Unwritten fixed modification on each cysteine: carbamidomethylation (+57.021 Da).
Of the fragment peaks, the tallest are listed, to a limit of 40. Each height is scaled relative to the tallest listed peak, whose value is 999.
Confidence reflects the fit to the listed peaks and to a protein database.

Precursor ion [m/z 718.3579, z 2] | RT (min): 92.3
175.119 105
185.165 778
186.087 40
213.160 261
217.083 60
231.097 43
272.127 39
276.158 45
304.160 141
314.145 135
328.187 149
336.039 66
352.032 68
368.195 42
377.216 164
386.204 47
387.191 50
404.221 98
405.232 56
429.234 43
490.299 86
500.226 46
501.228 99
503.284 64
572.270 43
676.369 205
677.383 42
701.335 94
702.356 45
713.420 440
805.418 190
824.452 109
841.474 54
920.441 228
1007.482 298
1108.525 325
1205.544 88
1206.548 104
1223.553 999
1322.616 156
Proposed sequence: IVDTSDEWITTR, firm
Mods: none; Calculated monoisotopic mass: 1434.6991 Da; Intensity explained: 69%; Bonds covered: 10 of 11; Species: Aquifex aeolicus; Stretches of unproven order: none
Explained peaks:
175.119,y1
185.165,a2
213.160,b2
217.083,int. DT
328.187,b3
377.216,y3
429.234,b4
490.299,y4
676.369,y5
805.418,y6
920.441,y7
1007.482,y8
1108.525,y9
1205.544,y10-H2O
1206.548,y10-H2O isotope
1223.553,y10
1322.616,y11

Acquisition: Species of origin: Aquifex aeolicus. Sample details: strain: VF5; material: cells; medium: SME mineral medium with thiosulfate under H2/CO2; time: late exponential phase; extract: total protein extract (5% SDS), S-Trap digestion. Proteins were cut into peptides with trypsin. Data were collected with HCD fragmentation on Q Exactive.